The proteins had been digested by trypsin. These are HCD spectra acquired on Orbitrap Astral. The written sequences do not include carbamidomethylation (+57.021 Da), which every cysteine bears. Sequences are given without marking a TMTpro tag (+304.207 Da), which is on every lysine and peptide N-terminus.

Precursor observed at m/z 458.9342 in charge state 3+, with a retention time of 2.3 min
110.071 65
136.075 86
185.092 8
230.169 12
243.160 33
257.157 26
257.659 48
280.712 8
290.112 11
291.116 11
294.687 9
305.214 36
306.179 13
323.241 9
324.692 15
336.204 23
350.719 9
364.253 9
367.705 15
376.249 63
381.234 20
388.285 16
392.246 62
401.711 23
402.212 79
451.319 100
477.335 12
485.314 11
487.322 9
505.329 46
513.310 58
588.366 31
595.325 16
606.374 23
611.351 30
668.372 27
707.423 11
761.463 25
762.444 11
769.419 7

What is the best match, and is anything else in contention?
SITTGCK, probability 0.99

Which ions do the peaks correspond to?
y1 (451.319), y2 (611.351), y2(2+) (306.179), y3 (668.372), y4 (769.419), b1 (392.246), b2 (505.329), b3 (606.374), b4 (707.423), b2-H2O (487.322), b3-H2O (588.366), a1 (364.253), a2 (477.335), cleaved tag (305.214)

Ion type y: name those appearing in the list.
y1, y2, y3 and y4.

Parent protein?
Laminin subunit alpha-2 (LAMA2, P24043), residues 1052 to 1058.